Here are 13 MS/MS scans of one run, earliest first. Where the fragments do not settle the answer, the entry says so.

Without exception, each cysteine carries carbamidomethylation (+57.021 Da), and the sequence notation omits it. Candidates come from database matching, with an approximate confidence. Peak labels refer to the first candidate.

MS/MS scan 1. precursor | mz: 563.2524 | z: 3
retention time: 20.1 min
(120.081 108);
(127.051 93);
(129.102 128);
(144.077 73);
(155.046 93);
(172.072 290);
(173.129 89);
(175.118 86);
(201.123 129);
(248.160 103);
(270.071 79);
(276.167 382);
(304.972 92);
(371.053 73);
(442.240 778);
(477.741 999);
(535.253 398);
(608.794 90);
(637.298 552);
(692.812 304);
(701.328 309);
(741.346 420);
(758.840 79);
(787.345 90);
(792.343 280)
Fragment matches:
imm F	120.081
a2	144.077
b2-NH3	155.046
b2	172.072
y1	175.118
b3-NH3	270.071
y4	442.240
y9 2+	477.741
y10 2+	535.253
y11 2+	608.794
y12 2+	637.298
y13-NH3 2+	692.812
y13 2+	701.328
y7	741.346
y14 2+	758.840
y15 2+	787.345
Shortlist:
* NGDQGFDGRP[+15.9949]GEP[+15.9949]GPR [65%]

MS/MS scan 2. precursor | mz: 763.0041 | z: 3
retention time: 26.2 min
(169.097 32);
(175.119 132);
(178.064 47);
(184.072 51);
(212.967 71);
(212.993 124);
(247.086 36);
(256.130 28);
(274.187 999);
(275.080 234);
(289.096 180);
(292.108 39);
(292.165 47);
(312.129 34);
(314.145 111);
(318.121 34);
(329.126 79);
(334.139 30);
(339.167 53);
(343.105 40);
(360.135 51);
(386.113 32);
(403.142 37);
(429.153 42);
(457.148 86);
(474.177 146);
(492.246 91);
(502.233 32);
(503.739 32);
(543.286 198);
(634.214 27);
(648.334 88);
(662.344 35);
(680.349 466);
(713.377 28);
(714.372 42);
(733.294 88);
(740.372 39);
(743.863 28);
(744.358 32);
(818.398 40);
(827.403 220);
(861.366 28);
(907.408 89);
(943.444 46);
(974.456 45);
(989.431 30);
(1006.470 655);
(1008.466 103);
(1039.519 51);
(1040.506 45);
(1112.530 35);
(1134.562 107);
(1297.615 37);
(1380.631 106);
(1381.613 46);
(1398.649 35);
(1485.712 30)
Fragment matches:
internal-PA	169.097
y1	175.119
a3	247.086
internal-PAS	256.130
y2	274.187
b3	275.080
internal-CQ	289.096
internal-YK	292.165
internal-ACP	329.126
internal-CQA	360.135
b4-NH3	386.113
b4	403.142
b5-NH3	457.148
b5	474.177
y9 2+	503.739
y5	543.286
b6	634.214
internal-PASTYK	648.334
y6-H2O	662.344
y6	680.349
y15-H2O 2+	818.398
y15 2+	827.403
y16 2+	907.408
y9-NH3	989.431
y9	1006.470
y10	1134.562
y11	1297.615
y13	1485.712
Shortlist:
* GGCQACPASTYKPNDHPGDVR [75%]

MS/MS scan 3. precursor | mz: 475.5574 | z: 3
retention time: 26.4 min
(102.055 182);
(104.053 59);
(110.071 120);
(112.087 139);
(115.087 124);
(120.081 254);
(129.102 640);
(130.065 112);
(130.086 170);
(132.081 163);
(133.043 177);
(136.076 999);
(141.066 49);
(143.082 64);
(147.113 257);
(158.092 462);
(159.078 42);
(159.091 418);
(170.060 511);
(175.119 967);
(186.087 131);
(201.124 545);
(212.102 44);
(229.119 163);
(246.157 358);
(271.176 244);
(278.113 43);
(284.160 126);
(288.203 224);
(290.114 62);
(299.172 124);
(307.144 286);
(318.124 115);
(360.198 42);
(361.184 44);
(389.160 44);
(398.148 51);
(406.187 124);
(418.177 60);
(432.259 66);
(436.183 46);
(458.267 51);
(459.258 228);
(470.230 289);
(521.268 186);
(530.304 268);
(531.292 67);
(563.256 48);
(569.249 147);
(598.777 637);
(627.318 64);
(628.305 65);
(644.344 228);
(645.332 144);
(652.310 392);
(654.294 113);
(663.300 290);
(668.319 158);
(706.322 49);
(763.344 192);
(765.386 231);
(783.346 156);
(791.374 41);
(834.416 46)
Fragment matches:
imm E	102.055
imm R-NH3	112.087
internal-AA-CO	115.087
imm C(cam)	133.043
imm Y	136.076
internal-AA	143.082
y1-NH3	158.092
y1	175.119
a2	201.124
b2	229.119
y2-NH3	318.124
y3-NH3	389.160
y3	406.187
y7 2+	470.230
y9 2+	563.256
y4	569.249
y10 2+	598.777
y11-H2O 2+	654.294
y11 2+	663.300
y5	668.319
y6	783.346
Shortlist:
* VEAADRDVYACR [75%]

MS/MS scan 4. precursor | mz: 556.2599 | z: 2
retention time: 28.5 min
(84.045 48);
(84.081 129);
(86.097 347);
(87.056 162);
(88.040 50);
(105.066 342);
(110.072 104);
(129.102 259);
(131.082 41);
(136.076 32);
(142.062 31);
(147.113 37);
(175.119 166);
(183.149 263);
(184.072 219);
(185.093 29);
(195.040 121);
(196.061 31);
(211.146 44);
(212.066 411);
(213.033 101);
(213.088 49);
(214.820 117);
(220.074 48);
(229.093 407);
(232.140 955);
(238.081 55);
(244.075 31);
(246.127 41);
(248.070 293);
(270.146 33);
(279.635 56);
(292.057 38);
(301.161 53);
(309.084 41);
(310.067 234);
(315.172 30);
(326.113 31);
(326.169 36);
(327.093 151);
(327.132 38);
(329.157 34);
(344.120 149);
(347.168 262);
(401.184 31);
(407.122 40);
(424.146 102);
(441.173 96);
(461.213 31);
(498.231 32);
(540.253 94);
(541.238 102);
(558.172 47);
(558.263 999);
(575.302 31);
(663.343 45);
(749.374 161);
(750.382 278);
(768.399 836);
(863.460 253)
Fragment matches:
imm L/I	86.097
a1	87.056
imm D	88.040
y1	175.119
internal-PI-CO	183.149
internal-DP-CO	185.093
internal-PI	211.146
b2-NH3	212.066
internal-DP	213.088
b2	229.093
y2	232.140
y5 2+	279.635
b3-H2O	326.113
internal-DPI	326.169
b3-NH3	327.093
internal-NDP	327.132
y3-H2O	329.157
b3	344.120
y3	347.168
b4-NH3	424.146
b4	441.173
y4	461.213
y5-NH3	541.238
y5	558.263
y7	768.399
Shortlist:
* NNDPIPNN[+0.9840]GR [99%]

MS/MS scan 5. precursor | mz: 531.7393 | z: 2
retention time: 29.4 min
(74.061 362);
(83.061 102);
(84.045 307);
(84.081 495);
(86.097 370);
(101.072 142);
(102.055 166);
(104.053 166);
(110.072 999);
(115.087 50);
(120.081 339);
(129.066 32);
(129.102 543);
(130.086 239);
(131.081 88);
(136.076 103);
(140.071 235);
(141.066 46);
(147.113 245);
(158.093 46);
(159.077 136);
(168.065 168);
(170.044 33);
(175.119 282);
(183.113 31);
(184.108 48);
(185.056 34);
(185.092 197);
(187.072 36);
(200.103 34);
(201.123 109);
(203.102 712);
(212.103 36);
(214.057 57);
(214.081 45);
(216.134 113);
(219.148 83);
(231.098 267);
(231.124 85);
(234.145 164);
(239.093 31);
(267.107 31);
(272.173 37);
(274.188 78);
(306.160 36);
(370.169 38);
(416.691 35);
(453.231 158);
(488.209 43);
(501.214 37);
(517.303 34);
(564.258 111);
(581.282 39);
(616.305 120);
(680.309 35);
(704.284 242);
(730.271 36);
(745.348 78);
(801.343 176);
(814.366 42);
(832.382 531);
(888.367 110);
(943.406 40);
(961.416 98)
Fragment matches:
a1	74.061
imm E-H2O	84.045
imm K-NH3	84.081
imm E	102.055
imm F	120.081
y1-H2O	129.102
y1-NH3	130.086
y1	147.113
a2	203.102
y2-H2O	216.134
b2	231.098
y2	234.145
y8 2+	416.691
b7	730.271
y7	745.348
y8-H2O	814.366
y8	832.382
y9-H2O	943.406
y9	961.416
Shortlist:
* TESEFGGVSK + a sodium ion in place of a proton (+21.982 Da) (site open) [90%]

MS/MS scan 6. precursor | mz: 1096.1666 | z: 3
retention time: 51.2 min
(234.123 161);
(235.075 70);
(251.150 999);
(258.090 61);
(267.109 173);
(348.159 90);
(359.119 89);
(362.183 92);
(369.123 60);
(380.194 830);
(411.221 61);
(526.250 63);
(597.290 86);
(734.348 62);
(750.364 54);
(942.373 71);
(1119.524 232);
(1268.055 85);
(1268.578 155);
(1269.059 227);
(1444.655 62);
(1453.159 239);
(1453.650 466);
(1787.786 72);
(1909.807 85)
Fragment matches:
b2	251.150
internal-PC	258.090
internal-HE	267.109
b3-H2O	362.183
b3	380.194
y3	411.221
y4	526.250
y5	597.290
y6	734.348
b6	750.364
y9	1119.524
b21-NH3 2+	1268.055
y21 2+	1268.578
y24-H2O 2+	1444.655
y24 2+	1453.650
Shortlist:
* LHEPCLPAQ[+0.9840]CDAEYRPLDTHFHADTYK selected as M+1 [55%]
* LHEPCLPAQCDAEYRPLDTHFHADTYK selected as M+2 [30%]
A deamidated peptide is hard to tell from a heavier isotope of the unmodified one.

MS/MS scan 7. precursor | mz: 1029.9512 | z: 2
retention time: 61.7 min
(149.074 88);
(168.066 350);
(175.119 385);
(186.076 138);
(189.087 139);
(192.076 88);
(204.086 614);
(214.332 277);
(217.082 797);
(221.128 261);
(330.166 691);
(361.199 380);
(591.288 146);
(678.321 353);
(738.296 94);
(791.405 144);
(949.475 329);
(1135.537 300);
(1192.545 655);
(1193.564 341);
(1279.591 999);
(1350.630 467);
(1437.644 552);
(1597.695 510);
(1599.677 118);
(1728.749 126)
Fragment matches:
y1	175.119
a2	189.087
b2	217.082
b3	330.166
y2	361.199
y4	591.288
y5	678.321
y6	791.405
y8	949.475
y10	1135.537
y12	1279.591
y13	1350.630
y15	1597.695
Shortlist:
* SEIMCSASGGEGTLSTEWR selected as M+1 [99%]

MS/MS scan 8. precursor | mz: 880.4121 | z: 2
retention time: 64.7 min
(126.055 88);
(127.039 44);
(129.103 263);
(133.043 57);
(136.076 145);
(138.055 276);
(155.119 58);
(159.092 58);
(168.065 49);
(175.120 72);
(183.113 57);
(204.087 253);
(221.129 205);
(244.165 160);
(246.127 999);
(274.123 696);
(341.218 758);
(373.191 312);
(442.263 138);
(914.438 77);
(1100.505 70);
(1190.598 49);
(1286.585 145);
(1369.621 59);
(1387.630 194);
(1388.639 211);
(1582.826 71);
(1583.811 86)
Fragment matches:
y1-H2O	129.103
a1	133.043
imm W	159.092
y2	244.165
a2	246.127
b2	274.123
y3	341.218
b3	373.191
y4	442.263
y8	914.438
y9	1100.505
y11	1286.585
y12-H2O	1369.621
y12	1387.630
y12 isotope	1388.639
Shortlist:
* CLVTGEWEVDETPPK [99%]

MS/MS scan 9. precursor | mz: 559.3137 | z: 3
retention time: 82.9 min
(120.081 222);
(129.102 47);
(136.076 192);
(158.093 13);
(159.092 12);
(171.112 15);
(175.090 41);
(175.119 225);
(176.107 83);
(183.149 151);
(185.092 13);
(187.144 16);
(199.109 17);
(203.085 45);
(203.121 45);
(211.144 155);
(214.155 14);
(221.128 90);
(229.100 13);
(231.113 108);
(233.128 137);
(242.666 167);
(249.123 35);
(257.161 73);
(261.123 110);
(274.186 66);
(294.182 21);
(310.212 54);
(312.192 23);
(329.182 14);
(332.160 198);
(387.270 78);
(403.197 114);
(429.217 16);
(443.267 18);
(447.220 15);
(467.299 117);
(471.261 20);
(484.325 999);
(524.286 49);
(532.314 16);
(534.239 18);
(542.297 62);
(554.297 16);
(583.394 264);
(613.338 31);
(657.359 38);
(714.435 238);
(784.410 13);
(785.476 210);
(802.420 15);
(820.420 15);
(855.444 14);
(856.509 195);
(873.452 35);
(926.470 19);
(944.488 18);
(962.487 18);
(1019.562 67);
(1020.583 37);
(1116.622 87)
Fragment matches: no ion series assigned
Shortlist: unknown

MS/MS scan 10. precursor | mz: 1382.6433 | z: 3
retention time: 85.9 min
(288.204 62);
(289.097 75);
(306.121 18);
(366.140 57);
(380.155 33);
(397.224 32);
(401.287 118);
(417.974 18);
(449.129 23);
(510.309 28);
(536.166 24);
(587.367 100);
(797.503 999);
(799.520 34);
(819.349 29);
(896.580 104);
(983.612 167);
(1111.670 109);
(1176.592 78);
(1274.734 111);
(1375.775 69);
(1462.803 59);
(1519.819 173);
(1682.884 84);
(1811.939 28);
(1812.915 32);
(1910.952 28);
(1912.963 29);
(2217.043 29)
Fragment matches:
y2	288.204
b2	289.097
internal-PLW	397.224
y3	401.287
b3	449.129
internal-PLWI	510.309
b4	536.166
y4	587.367
y6	797.503
b7	819.349
y7	896.580
y8	983.612
y9	1111.670
y10	1274.734
y11	1375.775
y12	1462.803
y13	1519.819
y14	1682.884
y15	1811.939
y16	1912.963
y19	2217.043
Shortlist:
* CQCSLGLSYNLGTQSCVGSCTEYGSTYQSVPLWIIR selected as M+1 [95%]

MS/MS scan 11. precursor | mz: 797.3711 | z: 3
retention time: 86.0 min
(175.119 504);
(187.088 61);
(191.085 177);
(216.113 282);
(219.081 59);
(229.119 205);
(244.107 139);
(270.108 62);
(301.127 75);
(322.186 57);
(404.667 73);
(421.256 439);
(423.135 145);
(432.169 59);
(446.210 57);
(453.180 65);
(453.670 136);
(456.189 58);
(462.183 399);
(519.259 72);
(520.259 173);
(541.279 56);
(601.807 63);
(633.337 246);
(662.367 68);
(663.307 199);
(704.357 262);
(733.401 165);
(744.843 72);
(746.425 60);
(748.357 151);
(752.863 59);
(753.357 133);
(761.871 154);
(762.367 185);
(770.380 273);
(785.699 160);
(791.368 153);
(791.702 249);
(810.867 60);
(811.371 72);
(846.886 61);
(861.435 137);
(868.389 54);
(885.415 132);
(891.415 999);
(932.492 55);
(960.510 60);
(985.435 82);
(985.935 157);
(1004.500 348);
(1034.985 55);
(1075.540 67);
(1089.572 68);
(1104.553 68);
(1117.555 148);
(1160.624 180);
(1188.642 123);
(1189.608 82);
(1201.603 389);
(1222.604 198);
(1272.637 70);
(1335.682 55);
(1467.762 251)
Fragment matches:
y1	175.119
a2	216.113
b2	244.107
b3	301.127
y2	322.186
y3	421.256
y7-H2O 2+	453.180
y7-NH3 2+	453.670
y7 2+	462.183
y4-NH3	519.259
y6-NH3	753.357
y6	770.380
precursor-H2O 3+	791.368
precursor-NH3 3+	791.702
b14 2+	810.867
b14 2+ isotope	811.371
b17 2+	985.435
b17 2+ isotope	985.935
b18 2+	1034.985
b12-NH3	1335.682
b13	1467.762
Shortlist:
* GWGIIRPWPFAADDAYDVFR with a calcium ion in place of two protons (+37.947 Da); the site is not settled [40%]

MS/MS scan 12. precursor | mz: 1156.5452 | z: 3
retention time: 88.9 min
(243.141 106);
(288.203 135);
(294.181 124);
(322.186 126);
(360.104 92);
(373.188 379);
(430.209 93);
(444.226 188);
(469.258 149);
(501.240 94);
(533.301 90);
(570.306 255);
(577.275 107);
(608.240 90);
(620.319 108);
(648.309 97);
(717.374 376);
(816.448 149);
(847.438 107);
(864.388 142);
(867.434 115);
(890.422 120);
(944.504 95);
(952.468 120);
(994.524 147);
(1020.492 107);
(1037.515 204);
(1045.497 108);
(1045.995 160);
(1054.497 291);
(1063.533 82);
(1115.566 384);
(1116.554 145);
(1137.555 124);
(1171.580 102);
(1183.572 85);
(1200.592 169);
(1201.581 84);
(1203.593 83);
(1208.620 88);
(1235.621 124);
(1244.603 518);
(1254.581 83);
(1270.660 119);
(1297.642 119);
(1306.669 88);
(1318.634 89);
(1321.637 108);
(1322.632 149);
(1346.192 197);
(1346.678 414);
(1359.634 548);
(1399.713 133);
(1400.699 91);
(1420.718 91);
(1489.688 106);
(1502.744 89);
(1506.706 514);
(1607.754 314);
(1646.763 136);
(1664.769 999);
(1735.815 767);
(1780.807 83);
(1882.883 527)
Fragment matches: no ion series assigned
Shortlist: no peptide assigned

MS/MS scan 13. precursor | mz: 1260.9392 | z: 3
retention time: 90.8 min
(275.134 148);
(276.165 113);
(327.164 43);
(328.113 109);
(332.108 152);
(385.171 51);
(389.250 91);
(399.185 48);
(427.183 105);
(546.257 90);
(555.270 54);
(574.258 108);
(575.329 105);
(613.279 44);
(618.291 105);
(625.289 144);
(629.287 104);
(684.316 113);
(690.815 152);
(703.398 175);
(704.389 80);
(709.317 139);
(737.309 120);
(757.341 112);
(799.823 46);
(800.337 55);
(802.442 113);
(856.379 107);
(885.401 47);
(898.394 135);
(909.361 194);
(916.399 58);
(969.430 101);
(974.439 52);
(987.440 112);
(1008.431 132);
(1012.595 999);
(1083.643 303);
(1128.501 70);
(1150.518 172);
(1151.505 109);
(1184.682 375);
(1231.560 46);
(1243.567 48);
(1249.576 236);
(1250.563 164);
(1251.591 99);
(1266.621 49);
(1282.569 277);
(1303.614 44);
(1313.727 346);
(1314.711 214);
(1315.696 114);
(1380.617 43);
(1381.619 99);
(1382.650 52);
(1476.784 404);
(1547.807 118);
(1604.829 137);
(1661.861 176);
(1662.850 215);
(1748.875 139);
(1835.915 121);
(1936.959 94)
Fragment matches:
y2	276.165
b4	327.164
internal-PSAE	385.171
y3	389.250
internal-ETAP	399.185
b6	555.270
y4	575.329
internal-PSAEVE	613.279
b7	684.316
y5	703.398
y6	802.442
b9-H2O	898.394
b9	916.399
b10-H2O	969.430
b10	987.440
y8	1012.595
y9	1083.643
b11	1150.518
y10	1184.682
b12-H2O	1231.560
b12	1249.576
y11	1313.727
b13	1380.617
b13 isotope	1381.619
y12	1476.784
y13	1547.807
y14	1604.829
y15	1661.861
y15 isotope	1662.850
y16	1748.875
y17	1835.915
y18	1936.959
Shortlist:
* APSAEVEMTAYVMMSMLTSSGGAYETAPIVQWLTR selected as M+2 [99%]

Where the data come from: Material from Dreissena polymorpha was analysed. Digestion of the proteins employed trypsin. Spectrometer: Q Exactive HF.